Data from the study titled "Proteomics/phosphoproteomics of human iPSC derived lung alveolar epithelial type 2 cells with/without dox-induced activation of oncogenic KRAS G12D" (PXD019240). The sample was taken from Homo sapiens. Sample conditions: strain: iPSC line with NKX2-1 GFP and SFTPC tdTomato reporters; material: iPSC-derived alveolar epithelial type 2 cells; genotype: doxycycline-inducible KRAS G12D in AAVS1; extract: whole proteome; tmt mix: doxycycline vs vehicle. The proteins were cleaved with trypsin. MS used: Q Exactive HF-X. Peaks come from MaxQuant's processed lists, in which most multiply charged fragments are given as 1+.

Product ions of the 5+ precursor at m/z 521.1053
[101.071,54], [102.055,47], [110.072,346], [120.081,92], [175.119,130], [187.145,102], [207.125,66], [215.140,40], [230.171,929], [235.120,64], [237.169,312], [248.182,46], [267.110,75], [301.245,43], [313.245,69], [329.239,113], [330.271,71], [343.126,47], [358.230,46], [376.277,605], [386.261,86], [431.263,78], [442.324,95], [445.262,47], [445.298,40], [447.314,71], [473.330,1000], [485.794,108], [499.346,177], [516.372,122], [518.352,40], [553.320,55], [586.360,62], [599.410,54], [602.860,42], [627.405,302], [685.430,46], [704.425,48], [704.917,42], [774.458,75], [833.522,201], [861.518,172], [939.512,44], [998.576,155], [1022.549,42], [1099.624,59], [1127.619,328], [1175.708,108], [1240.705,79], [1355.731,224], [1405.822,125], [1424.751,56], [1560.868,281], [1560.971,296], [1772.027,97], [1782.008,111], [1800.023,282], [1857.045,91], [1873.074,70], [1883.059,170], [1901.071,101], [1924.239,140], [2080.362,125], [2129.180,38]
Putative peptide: [+229.1629]-VLGQPHHELDSK[+229.1629]TIDPK[+229.1629]
Confidence in the match: 99%
Not ruled out: none close
Formula: C108[13C]12H196N27[15N]3O33 | Theoretical neutral mass: 2600.4895 Da | Mass error: +0.2 ppm | Matched intensity: 72% | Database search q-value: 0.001 | Protein match: RNA-binding protein Musashi homolog 2 (MSI2, Q96DH6) | Order taken from the database: P5-H6, S11-K12, I14-D15
Ions assigned:
101.071  imm. Q
102.055  imm. E
110.072  imm. H
187.145  internal TI-CO
207.125  internal PH-CO
215.140  internal TI
230.171  tag ion
235.120  internal PH
237.169  y2++
267.110  internal HE
301.245  a1
329.239  b1
376.277  y1
431.263  b6++
442.324  b2
445.298  internal SK[+229.1629]
473.330  y2
499.346  b3
599.410  a4
627.405  b4
833.522  a6
861.518  b6
998.576  b7
1099.624  a8
1127.619  b8
1240.705  b9
1355.731  b10
1424.751  b11-H2O
1772.027  a12
1782.008  b12-H2O
1800.023  b12
1873.074  a13
1883.059  b13-H2O
1901.071  b13
2129.180  b15